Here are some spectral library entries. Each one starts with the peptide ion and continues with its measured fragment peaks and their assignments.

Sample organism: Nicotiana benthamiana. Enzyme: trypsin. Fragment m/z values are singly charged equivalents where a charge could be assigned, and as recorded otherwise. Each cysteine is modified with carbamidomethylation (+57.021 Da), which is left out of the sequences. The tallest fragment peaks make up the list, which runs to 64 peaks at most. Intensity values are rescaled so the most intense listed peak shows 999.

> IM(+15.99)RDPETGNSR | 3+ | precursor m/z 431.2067
  102.055   52 imm. E
  113.071   44
  129.102   132
  130.086   40
  141.066   61
  141.102   157
  147.113   93
  149.045   113
  158.092   379 y1-NH3
  167.055   41
  173.128   110
  175.119   61 y1
  180.102   37
  186.087   322
  199.108   41
  208.953   208
  210.950   97
  226.118   34
  231.061   40
  240.133   48
  258.145   71
  267.635   40 y5(2+)
  276.155   134
  285.155   170
  318.922   33
  320.919   61
  341.017   112
  343.015   407
  359.028   171
  360.029   171
  361.026   999
  376.193   47 y3
  414.193   62
  415.035   41
  419.170   40 int(M(+15.99)RD)
  422.747   67
  433.215   242 y4
  468.255   47 b4-CH4SO
  478.214   225
  532.254   257 b4
  534.262   399 y5
  544.308   43
  547.254   41
  577.282   539
  629.307   46 b5
  645.279   48
  660.368   41
  674.383   176
  675.385   316
  676.345   456
  730.354   102 a6
  742.346   61 y7-H2O
  747.385   93
  757.373   68
  758.351   140 b6
  760.353   58 y7
  798.455   94
  861.502   81
  1031.489   125 y9
  1096.513   120
  1114.522   240 y10-CH4SO
  1160.514   147 y10-H2O
  1178.520   320 y10
  1273.594   60
Match confidence: very high

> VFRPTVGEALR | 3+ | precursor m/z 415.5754
  102.055   88 imm. E
  110.071   56
  120.081   773 imm. F
  123.080   57
  128.107   994
  129.102   290
  130.086   132
  131.081   201
  136.076   122
  143.118   105
  147.113   335
  159.076   187
  169.086   62
  171.112   67
  173.128   113
  175.119   230 y1
  183.149   107
  189.123   100
  191.118   177
  197.128   77
  199.180   145
  200.139   144
  201.123   114
  215.139   54
  219.113   77
  219.149   51 a2
  227.175   636
  241.191   129
  248.160   151
  254.149   88
  255.170   96
  262.140   141
  269.186   56
  288.203   90 y2
  326.965   73
  330.166   56
  344.976   216
  359.240   203 y3
  361.245   131
  399.198   60
  446.261   169
  482.236   64
  488.283   52 y4
  545.304   477 y5
  559.346   427
  577.319   752
  583.334   123 b5-H2O
  590.279   77
  601.346   256 b5
  602.394   99
  610.326   121
  611.330   234
  617.360   60
  643.413   64
  658.376   53
  672.427   561
  676.387   349
  681.364   70
  682.367   173
  759.460   272
  795.465   53
  842.471   80 y8
  998.574   212 y9
  1145.641   999 y10
Match confidence: very high

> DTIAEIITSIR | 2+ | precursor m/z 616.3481
  101.071   14
  102.055   14 imm. E
  110.071   13
  120.081   44
  129.102   31
  136.076   13
  143.118   14
  144.065   24
  147.113   19
  157.133   27 int(IA-CO)
  173.128   10 int(SI-CO)
  175.119   56 y1
  185.128   35 int(IA)
  187.144   23 int(TI-CO)
  189.087   68 a2
  191.118   11
  199.071   41 b2-H2O
  201.087   40 int(AE)
  201.124   11 int(SI)
  215.139   24 int(TI)
  217.082   123 b2
  219.113   37
  243.134   10 int(EI)
  244.165   18
  270.145   62
  284.160   42
  288.203   20 y2
  301.187   52
  302.170   16 a3
  312.121   29
  312.155   221 b3-H2O
  314.171   45 int(IAE)
  316.165   39
  330.129   13
  330.166   109 b3
  375.235   60 y3
  380.229   50
  383.192   11 b4-H2O
  398.240   999
  401.203   63 b4
  476.282   124 y4
  502.251   10 a5
  512.233   28 b5-H2O
  530.246   65 b5
  545.305   13
  589.366   274 y5
  612.381   18
  625.319   14 b6-H2O
  643.332   17 b6
  676.378   26
  702.450   285 y6
  725.468   22
  788.386   12
  789.465   34
  813.478   13 y7-H2O
  831.493   416 y7
  838.548   11
  884.519   22 y8-H2O
  902.530   637 y8
  1015.614   105 y9
Match confidence: very high

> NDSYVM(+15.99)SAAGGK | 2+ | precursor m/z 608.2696
  123.080   16
  129.102   35 y1-H2O
  130.086   16 y1-NH3
  136.076   126 imm. Y
  143.045   18
  147.113   40 y1
  157.060   15
  167.045   17
  175.119   48
  184.072   115
  185.055   62
  202.082   148 a2
  204.134   29 y2
  212.067   42 b2-H2O
  213.051   49 b2-NH3
  223.107   50 int(SY-CO)
  230.077   442 b2
  247.111   13 int(VM(+15.99))
  251.103   23 int(SY)
  261.156   123 y3
  282.072   28
  283.056   22
  299.098   207 b3-H2O
  300.082   29 b3-NH3
  301.188   12
  308.194   17
  317.109   110 b3
  332.192   123 y4
  348.120   27
  368.686   59 y8(2+)
  403.230   51 y5
  414.152   12
  414.185   28
  416.156   11
  417.140   12
  434.167   38
  435.153   23
  450.218   36 y9(2+)
  462.162   65 b4-H2O
  480.171   19 b4
  480.282   45
  484.730   22 y10-H2O(2+)
  490.261   193 y6
  511.324   36
  551.244   16 y11(2+)
  567.229   14
  573.299   115 y7-CH4SO
  590.047   14
  590.366   72
  637.298   380 y7
  672.366   199 y8-CH4SO
  730.315   12
  736.365   424 y8
  743.437   11
  835.428   123 y9-CH4SO
  899.430   220 y9
  922.462   194 y10-CH4SO
  948.024   12
  986.460   338 y10
  1047.476   17
  1101.492   21 y11
  1111.469   81
  1215.600   999
  1228.584   11
Match confidence: very high

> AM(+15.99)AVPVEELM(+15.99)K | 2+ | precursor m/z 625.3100
  101.071   46
  120.081   103
  129.102   211 y1-H2O
  130.086   38 y1-NH3
  136.076   184
  138.055   290
  145.097   58
  147.113   141 y1
  157.133   103
  169.134   42
  173.092   92
  173.128   75
  175.119   161
  185.128   156
  197.129   42
  199.180   79
  200.139   50
  201.123   62
  202.053   131
  218.150   39
  219.080   440 b2
  223.107   412
  226.119   45 b3-CH4SO
  227.176   47
  244.166   40
  251.102   121
  261.122   50
  268.165   58 int(AVP)
  290.117   844 b3
  294.149   54 y2
  318.148   51 int(M(+15.99)AV)
  320.126   51
  326.183   90
  329.193   54
  332.164   65
  338.136   40
  361.190   252 a4
  369.224   313
  389.185   107 b4
  407.233   41 y3
  414.271   197
  455.212   73 int(PVEE)
  468.293   75
  479.282   60
  498.340   119
  500.345   66
  501.250   62
  505.193   56
  568.297   48 int(PVEEL)
  597.332   59
  711.449   80
  712.362   235
  772.354   43
  797.439   530 y7-CH4SO
  825.447   74
  861.438   999 y7
  912.477   117
  918.455   643
  960.507   50 y8
  967.549   60 y9-CH4SO
  999.509   340
  1031.543   154 y9
  1065.492   48
  1185.617   47
Match confidence: very high